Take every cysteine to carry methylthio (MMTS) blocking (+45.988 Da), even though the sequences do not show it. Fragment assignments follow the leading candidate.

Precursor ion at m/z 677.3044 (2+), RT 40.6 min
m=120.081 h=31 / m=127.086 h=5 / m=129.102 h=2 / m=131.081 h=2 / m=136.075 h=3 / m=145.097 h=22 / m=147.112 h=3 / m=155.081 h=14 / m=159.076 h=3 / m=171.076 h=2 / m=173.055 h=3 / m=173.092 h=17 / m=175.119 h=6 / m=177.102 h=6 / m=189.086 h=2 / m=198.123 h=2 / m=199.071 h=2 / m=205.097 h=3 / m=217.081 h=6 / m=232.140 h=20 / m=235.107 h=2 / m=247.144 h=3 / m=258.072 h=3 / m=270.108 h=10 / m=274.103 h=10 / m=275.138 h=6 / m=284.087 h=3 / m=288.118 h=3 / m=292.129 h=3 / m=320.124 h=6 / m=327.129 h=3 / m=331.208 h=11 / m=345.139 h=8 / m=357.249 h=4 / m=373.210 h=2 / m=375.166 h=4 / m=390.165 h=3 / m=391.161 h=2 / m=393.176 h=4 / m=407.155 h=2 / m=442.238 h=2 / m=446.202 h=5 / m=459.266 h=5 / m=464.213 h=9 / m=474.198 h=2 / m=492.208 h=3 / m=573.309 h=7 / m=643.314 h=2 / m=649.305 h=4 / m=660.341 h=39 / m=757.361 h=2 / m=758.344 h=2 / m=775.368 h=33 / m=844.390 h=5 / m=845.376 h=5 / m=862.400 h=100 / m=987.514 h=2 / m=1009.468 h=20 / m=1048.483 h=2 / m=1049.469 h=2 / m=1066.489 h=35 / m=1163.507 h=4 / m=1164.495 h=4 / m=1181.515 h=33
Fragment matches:
m/z 175.119: y1
m/z 232.140: y2
m/z 331.208: y3
m/z 459.266: y4
m/z 573.309: y5
m/z 660.341: y6
m/z 775.368: y7
m/z 862.400: y8
m/z 1009.468: y9
m/z 1066.489: y10
m/z 1181.515: y11
m/z 173.092: b2
m/z 288.118: b3
m/z 345.139: b4
m/z 492.208: b5
m/z 442.238: y4-NH3
m/z 643.314: y6-NH3
m/z 757.361: y7-H2O
m/z 758.344: y7-NH3
m/z 844.390: y8-H2O
m/z 845.376: y8-NH3
m/z 1048.483: y10-H2O
m/z 1049.469: y10-NH3
m/z 1163.507: y11-H2O
m/z 1164.495: y11-NH3
m/z 155.081: b2-H2O
m/z 270.108: b3-H2O
m/z 327.129: b4-H2O
m/z 474.198: b5-H2O
m/z 145.097: a2
m/z 464.213: a5
m/z 173.055: int(DG)
m/z 177.102: int(GF-CO)
m/z 189.086: int(TD-CO)
m/z 199.071: int(TD-H2O)
m/z 205.097: int(GF)
m/z 217.081: int(TD)
m/z 235.107: int(FS)
m/z 274.103: int(TDG)
m/z 292.129: int(GFS)
m/z 320.124: int(DGF)
m/z 407.155: int(DGFS)
m/z 120.081: immonium F
Sequence: ATDGFSDSNQVGR (very high)
Theoretical neutral mass: 1352.5957 Da
Error: -1.1 ppm
Share of listed intensity explained: 89%
Backbone bonds with an ion: 11 of 12
Observed mass: 1352.594 Da

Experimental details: Sample organism: Marchantia polymorpha. The digestion used trypsin. Spectra were acquired by HCD fragmentation; the instrument was Orbitrap Exploris 480.